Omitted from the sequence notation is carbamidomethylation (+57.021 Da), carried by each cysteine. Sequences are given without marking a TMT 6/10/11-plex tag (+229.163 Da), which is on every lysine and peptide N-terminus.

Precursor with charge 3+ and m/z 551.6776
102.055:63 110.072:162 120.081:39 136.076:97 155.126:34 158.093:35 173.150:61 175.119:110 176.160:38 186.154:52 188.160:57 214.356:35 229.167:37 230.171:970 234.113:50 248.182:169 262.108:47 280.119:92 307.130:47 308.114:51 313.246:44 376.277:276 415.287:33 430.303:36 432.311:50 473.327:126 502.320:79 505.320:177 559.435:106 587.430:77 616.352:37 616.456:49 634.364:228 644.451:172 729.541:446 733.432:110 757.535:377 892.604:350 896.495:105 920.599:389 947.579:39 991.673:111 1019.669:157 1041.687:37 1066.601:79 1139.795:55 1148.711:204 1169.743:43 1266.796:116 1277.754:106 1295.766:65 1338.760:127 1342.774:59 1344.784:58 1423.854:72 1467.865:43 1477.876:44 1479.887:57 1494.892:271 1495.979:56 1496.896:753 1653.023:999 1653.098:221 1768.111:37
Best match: KGLYVEEK (very strong)
PTMs: only the fixed ones
Monoisotopic mass: 1652.0117 Da
Precursor error: -0.5 ppm
Matched intensity: 61%
Bond coverage: 7 of 7
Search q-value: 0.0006
Protein's organism: Homo sapiens
Precursor neutral mass: 1652.011 Da
Residues the ladder does not order: none
Assignments:
102.055: imm. E
136.076: imm. Y
230.171: tag ion
376.277: y1
505.320: y2
559.435: a1
587.430: b1
616.352: y3-H2O
616.456: a2
634.364: y3
644.451: b2
729.541: a3
733.432: y4
757.535: b3
892.604: a4
896.495: y5
920.599: b4
991.673: a5
1019.669: b5
1066.601: y7
1148.711: b6
1277.754: b7
1653.023: precursor

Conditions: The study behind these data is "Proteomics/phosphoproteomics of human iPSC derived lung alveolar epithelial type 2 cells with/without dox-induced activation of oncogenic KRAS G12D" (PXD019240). Source organism: Homo sapiens. Digestion enzyme: trypsin. The instrument was Q Exactive HF-X. Processing: isotope clusters collapsed and converted to charge 1; other peaks left as measured.